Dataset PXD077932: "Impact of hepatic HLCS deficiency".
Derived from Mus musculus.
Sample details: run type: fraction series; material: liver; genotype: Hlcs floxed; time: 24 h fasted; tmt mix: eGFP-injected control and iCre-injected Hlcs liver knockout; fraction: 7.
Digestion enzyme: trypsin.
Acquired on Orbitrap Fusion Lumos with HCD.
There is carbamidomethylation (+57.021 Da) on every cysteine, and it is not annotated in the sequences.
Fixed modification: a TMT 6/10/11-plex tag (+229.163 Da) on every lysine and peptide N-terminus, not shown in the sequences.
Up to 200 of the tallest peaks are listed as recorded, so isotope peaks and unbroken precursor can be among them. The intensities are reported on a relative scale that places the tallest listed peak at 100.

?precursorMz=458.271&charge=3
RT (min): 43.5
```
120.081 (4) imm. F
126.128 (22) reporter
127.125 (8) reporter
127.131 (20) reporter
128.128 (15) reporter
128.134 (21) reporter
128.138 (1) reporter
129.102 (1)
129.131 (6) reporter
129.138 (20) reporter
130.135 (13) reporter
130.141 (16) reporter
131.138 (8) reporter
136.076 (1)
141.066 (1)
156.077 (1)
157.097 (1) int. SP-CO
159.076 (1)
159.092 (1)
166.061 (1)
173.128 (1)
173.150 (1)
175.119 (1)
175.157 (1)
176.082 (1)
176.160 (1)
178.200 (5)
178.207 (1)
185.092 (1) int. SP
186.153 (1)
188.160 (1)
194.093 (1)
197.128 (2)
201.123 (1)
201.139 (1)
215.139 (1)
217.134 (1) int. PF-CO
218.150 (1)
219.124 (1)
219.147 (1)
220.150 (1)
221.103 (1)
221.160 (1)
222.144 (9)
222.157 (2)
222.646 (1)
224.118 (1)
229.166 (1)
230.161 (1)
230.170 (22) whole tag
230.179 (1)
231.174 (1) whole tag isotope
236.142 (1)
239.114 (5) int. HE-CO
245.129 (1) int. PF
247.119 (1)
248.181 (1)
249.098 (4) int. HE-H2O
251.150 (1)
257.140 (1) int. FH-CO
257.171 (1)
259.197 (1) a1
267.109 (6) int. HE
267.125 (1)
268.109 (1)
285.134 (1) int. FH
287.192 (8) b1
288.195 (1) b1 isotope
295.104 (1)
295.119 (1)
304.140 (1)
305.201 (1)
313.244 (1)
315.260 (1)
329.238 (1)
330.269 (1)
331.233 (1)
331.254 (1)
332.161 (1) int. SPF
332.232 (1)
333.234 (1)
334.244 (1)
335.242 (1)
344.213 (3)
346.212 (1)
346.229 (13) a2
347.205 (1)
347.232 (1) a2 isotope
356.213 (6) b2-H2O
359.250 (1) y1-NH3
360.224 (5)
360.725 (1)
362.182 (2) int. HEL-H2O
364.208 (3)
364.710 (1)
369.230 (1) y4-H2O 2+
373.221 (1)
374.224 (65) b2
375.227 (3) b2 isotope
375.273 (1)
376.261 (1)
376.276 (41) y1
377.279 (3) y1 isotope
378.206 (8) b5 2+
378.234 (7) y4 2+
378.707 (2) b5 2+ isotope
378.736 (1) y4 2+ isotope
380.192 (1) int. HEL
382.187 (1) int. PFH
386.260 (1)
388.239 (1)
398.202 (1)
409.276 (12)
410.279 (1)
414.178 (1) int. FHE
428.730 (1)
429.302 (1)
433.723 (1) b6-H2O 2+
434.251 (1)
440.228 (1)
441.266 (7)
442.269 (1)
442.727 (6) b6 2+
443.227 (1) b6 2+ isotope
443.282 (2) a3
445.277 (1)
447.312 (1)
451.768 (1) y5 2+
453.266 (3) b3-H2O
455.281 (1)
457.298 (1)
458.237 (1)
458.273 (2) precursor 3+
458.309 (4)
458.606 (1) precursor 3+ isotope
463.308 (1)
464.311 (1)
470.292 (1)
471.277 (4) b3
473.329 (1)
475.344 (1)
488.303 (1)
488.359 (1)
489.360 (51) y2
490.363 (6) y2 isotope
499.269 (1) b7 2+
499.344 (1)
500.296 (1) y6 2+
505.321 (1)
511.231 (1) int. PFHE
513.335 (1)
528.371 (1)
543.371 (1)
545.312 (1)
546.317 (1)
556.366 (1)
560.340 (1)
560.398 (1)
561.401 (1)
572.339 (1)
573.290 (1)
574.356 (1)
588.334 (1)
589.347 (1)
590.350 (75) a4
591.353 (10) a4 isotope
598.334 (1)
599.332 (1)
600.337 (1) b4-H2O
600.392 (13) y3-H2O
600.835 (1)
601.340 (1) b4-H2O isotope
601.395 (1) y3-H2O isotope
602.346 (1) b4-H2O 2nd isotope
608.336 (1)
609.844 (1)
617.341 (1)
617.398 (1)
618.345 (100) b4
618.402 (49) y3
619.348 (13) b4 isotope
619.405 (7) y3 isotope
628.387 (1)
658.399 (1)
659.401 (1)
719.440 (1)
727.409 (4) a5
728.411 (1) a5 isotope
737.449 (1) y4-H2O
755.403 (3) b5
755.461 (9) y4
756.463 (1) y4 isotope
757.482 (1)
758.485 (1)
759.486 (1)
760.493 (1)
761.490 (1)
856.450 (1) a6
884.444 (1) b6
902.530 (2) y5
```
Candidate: GSPFHELK
Probability: 99%
Molecular formula: C58[13C]8H103N13[15N]2O16
Calculated monoisotopic mass: 1371.7916 Da
Cleavages seen: 7 of 7
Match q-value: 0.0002
Protein's organism: Mus musculus
Observed mass: 1371.791 Da
Order not shown by the fragments: none